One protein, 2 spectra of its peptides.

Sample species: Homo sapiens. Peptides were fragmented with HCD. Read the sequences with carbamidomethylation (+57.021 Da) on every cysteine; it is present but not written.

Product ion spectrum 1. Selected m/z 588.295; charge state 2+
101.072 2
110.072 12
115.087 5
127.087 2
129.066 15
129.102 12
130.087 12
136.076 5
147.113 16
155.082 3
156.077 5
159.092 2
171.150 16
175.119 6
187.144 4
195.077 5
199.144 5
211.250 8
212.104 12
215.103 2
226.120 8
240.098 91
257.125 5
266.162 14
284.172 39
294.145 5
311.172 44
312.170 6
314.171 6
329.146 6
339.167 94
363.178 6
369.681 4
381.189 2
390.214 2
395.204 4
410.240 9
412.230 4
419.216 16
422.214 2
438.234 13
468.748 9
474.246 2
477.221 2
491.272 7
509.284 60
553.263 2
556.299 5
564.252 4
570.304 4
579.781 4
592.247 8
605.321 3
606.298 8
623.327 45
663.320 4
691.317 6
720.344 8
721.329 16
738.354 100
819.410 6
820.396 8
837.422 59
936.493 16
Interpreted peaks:
147.11	y1
284.17	y2
412.23	y3
509.28	y4
623.33	y5
312.17	y5^2+
738.35	y6
369.68	y6^2+
837.42	y7
419.22	y7^2+
936.49	y8
468.75	y8^2+
240.10	b2
339.17	b3
438.23	b4
553.26	b5
129.10	y1-H2O
130.09	y1-NH3
266.16	y2-H2O
395.20	y3-NH3
491.27	y4-H2O
606.30	y5-NH3
720.34	y6-H2O
721.33	y6-NH3
819.41	y7-H2O
820.40	y7-NH3
212.10	a2
311.17	a3
410.24	a4
579.78	parent-NH3^2+
171.15	internal-VV-CO
199.14	internal-VV
215.10	internal-VD
226.12	internal-PQ
314.17	internal-VVD
329.15	internal-VDN
363.18	internal-PQH
477.22	internal-NPQH
101.07	immonium Q
110.07	immonium H
Putative IDs:
1) [-17.0265]-QQVVDNPQHK (secure)

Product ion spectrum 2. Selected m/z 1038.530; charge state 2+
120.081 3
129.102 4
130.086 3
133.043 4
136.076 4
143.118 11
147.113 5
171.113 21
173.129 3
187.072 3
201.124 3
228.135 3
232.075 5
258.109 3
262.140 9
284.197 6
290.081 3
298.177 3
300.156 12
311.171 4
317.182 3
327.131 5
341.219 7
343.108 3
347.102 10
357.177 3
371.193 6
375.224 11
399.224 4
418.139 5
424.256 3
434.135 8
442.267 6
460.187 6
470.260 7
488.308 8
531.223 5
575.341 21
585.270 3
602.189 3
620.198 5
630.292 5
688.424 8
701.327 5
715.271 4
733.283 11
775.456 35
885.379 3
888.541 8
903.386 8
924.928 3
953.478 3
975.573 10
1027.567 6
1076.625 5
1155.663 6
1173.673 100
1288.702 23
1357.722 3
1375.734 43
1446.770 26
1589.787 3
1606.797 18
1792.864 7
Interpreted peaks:
147.11	y1
262.14	y2
375.22	y3
488.31	y4
575.34	y5
688.42	y6
775.46	y7
888.54	y8
975.57	y9
1076.63	y10
1173.67	y11
1288.70	y12
1375.73	y13
1446.77	y14
1606.80	y15
1792.86	y17
953.48	y18^2+
171.11	b2
284.20	b3
341.22	b4
470.26	b5
630.29	b6
701.33	b7
903.39	b9
129.10	y1-H2O
130.09	y1-NH3
1155.66	y11-H2O
1357.72	y13-H2O
1589.79	y15-NH3
885.38	b9-H2O
143.12	a2
442.27	a5
173.13	internal-SI-CO
187.07	internal-GE
201.12	internal-SI
232.08	internal-CA
290.08	internal-EC
300.16	internal-LGE
347.10	internal-GEC
399.22	internal-VLGE
418.14	internal-GECA
434.14	internal-CASD
460.19	internal-LGEC
133.04	immonium C(cam)
Putative IDs:
1) AVLGECASDPTSISLSLLDK (secure)

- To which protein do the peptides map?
  BPI fold-containing family A member 2 (BPIFA2, Q96DR5).

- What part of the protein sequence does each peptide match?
  AVLGECASDPTSISLSLLDK (169-188), QQVVDNPQHK (233-242).

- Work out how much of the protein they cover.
  They cover 12% of the protein, 30 of its 249 residues.